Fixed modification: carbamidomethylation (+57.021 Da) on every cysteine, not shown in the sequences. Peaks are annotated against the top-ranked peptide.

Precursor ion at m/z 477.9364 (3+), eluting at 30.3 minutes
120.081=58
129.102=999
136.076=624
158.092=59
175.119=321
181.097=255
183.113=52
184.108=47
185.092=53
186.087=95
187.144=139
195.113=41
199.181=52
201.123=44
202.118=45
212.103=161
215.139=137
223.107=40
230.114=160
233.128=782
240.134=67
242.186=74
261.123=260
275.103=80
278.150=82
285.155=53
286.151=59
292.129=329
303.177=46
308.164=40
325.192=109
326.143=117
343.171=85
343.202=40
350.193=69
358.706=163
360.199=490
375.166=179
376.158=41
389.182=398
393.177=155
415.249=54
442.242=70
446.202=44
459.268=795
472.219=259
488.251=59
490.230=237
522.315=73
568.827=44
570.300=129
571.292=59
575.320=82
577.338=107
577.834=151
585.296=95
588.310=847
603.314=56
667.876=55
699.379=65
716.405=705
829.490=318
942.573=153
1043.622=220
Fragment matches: 175.119 [y(1)], 303.177 [y(2)], 360.199 [y(3)], 459.268 [y(4)], 588.310 [y(5)], 358.706 [y(6)++], 829.490 [y(7)], 415.249 [y(7)++], 942.573 [y(8)], 1043.622 [y(9)], 522.315 [y(9)++], 667.876 [y(11)++], 261.123 [b(2)], 389.182 [b(3)], 490.230 [b(4)], 603.314 [b(5)], 716.405 [b(6)], 158.092 [y(1)-NH3], 286.151 [y(2)-NH3], 343.171 [y(3)-NH3], 442.242 [y(4)-NH3], 570.300 [y(5)-H2O], 350.193 [y(6)-NH3++], 577.338 [y(10)-H2O++], 577.834 [y(10)-NH3++], 472.219 [b(4)-H2O], 233.128 [a(2)], 575.320 [a(5)], 186.087 [internal GQ], 187.144 [internal TL-CO], 202.118 [internal QT-CO], 212.103 [internal QT-H2O], 215.139 [internal TL], 230.114 [internal QT], 242.186 [internal IK], 285.155 [internal VGQ], 292.129 [internal YQ], 375.166 [internal YQT-H2O], 393.177 [internal YQT], 136.076 [immonium Y]
Proposed peptide: PYQTLIKEVGQR, probability 0.99
Elemental formula: C64H106N18O19 | Neutral mass: 1430.787 Da | Order taken from the database: none

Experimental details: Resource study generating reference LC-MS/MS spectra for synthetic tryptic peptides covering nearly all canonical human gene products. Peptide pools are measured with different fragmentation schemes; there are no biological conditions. Sample details: run type: standard. Which fragmentation method? HCD. The peptides are synthetic standards.